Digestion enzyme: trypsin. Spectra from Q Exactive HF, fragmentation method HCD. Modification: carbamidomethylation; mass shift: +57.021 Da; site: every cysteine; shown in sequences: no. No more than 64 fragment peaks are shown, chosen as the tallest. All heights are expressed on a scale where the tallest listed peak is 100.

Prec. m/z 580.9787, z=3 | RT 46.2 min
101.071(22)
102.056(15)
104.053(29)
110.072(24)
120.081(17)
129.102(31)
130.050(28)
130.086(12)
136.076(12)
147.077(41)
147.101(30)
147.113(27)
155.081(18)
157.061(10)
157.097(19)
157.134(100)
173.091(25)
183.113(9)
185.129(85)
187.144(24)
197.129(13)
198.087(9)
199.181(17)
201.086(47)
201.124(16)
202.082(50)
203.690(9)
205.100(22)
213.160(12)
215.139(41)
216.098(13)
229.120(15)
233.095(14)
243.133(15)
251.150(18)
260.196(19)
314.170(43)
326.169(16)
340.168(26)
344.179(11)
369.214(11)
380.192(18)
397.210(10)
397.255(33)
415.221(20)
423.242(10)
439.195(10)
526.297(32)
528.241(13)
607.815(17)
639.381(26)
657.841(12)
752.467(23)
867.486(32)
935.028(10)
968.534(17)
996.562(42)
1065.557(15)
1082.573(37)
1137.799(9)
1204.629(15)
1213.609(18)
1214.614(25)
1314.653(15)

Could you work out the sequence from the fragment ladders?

The precursor ion at m/z 580.9787 carries charge 3+, so its neutral mass is 1739.914 Da.

y ions, from the C-terminus, starting at water plus a proton (19.018):
y1 147.113: +128.095 = K
y2 260.196: +113.083 = L/I
y3 397.255: +137.059 = H
y4 526.297: +129.042 = E
y5 639.381: +113.084 = L/I
y6 752.467: +113.086 = L/I
y7 867.486: +115.019 = D
y8 968.534: +101.048 = T
y9 1082.573: +114.039 = N
y10 1213.609: +131.036 = M
y11 1314.653: +101.044 = T
Remaining mass between the last y ion and MH+: 426.27 = a gap, not read here

The b series goes from the N-terminus, and its starting value is a proton (1.007):
b2 185.129: +184.122 = a gap consistent with A + L/I
b3 314.170: +129.041 = E

b 314.170 plus y 1314.653 differs from the neutral mass plus two protons by 113.11 = L/I

These steps get as far as [184.122 Da]ELTMNTDLLEHLK, leaving the gaps open. Leu and Ile weigh the same, so both are written L.

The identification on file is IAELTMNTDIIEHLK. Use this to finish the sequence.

- IA: calculated 184.121, observed 184.122
Peptide mass: 1739.913 Da (calculated).

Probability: 0.99
What each peak is:
* 147.113 = y1
* 260.196 = y2
* 397.255 = y3
* 526.297 = y4
* 639.381 = y5
* 752.467 = y6
* 867.486 = y7
* 968.534 = y8
* 1082.573 = y9
* 1213.609 = y10
* 1314.653 = y11
* 657.841 = y11^2
* 185.129 = b2
* 314.170 = b3
* 129.102 = y1-H2O
* 130.086 = y1-NH3
* 1065.557 = y9-NH3
* 157.134 = a2
* 173.091 = internal AE-CO
* 187.144 = internal LT-CO
* 197.129 = internal LT-H2O
* 198.087 = internal NT-H2O
* 201.086 = internal AE
* 205.100 = internal TM-CO
* 215.139 = internal LT
* 216.098 = internal NT
* 233.095 = internal TM
* 243.133 = internal EL
* 251.150 = internal HL
* 326.169 = internal ELT-H2O
* 344.179 = internal ELT
* 380.192 = internal IEH
* 415.221 = internal AELT
* 102.056 = imm. E
* 104.053 = imm. M
* 110.072 = imm. H
* 1214.614 = y10+i